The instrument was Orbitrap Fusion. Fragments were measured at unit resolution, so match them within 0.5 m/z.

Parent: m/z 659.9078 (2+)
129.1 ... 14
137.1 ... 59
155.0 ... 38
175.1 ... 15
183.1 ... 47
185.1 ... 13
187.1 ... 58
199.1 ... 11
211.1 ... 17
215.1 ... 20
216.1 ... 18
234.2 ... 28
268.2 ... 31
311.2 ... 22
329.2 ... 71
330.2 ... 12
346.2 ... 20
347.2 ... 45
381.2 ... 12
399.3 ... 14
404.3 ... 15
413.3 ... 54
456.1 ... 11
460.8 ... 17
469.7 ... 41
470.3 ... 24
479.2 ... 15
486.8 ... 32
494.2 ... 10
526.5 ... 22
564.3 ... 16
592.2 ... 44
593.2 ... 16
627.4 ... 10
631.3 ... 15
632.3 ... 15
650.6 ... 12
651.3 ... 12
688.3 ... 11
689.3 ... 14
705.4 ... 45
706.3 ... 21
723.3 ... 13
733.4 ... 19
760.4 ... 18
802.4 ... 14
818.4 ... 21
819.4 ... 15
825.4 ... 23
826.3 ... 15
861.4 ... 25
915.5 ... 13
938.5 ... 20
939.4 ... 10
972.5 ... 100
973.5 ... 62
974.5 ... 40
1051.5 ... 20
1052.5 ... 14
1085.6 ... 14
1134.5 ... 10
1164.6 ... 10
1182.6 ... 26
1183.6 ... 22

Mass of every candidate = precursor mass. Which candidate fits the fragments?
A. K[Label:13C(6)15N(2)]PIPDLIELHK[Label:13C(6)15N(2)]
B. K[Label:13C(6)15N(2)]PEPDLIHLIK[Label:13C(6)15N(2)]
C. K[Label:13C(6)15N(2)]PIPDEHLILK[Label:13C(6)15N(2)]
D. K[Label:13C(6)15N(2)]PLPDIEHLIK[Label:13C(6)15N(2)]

Option: C; peptide: K[Label:13C(6)15N(2)]PIPDEHLILK[Label:13C(6)15N(2)]. How many b and y ions match? 11 for A, 15 for B, 21 for C and 16 for D.

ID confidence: almost certain
Annotated peaks: 137.1 (y1-18) | 155.0 (y1) | 234.2 (b2) | 268.2 (y2) | 329.2 (b3-18) | 347.2 (b3) | 381.2 (y3) | 413.3 (b7^2) | 469.7 (b8^2) | 486.8 (y8^2) | 494.2 (y4) | 592.2 (y10^2) | 631.3 (y5) | 688.3 (b6) | 760.4 (y6) | 825.4 (b7) | 826.3 (b7 M+1) | 938.5 (b8) | 939.4 (b8 M+1) | 972.5 (y8) | 973.5 (y8 M+1) | 1051.5 (b9) | 1052.5 (b9 M+1) | 1085.6 (y9) | 1164.6 (b10) | 1182.6 (y10) | 1183.6 (y10 M+1)